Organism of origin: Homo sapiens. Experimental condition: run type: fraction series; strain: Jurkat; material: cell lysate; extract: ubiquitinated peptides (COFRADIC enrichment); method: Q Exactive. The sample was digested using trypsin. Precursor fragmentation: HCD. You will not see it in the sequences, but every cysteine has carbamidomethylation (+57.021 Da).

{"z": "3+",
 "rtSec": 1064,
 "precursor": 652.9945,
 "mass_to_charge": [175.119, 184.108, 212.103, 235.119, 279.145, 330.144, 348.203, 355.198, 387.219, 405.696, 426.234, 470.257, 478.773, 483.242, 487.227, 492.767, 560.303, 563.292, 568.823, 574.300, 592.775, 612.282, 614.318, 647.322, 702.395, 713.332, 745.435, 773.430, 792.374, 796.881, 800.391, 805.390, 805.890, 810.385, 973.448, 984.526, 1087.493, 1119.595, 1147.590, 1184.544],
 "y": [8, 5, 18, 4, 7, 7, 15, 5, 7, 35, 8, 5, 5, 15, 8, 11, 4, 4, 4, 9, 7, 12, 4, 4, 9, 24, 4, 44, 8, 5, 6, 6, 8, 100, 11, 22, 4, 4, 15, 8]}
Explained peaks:
mz,ion
175.119,y1 +R
483.242,y4 +GNH
612.282,y5 +E
713.332,y6 +T
810.385,y7 +P
405.696,y7^2
973.448,y8 +Y
487.227,y8^2
1087.493,y9 +N
1184.544,y10 +P
592.775,y10^2
805.390,y14^2
348.203,b3 +PIH
702.395,b6 +PSK[+42.0106]
773.430,b7 +A
387.219,b7^2
984.526,b9 +PN
492.767,b9^2
1147.590,b10 +Y
574.300,b10^2
792.374,y7-18
796.881,y14-17^2
745.435,a7
1119.595,a10
647.322,precursor-17^3
184.108,internal PN-28
212.103,internal PN
235.119,internal HP
355.198,internal PSK[+42.0106]
426.234,internal PSK[+42.0106]A
805.890,y14^2+i
Candidates, best first:
1) PIHPSK[+42.0106]APNYPTEGNHR, 0.70
2) [+42.0106]-PIHPSKAPNYPTEGNHR, 0.30
Localization is not certain.
Protein's organism: Homo sapiens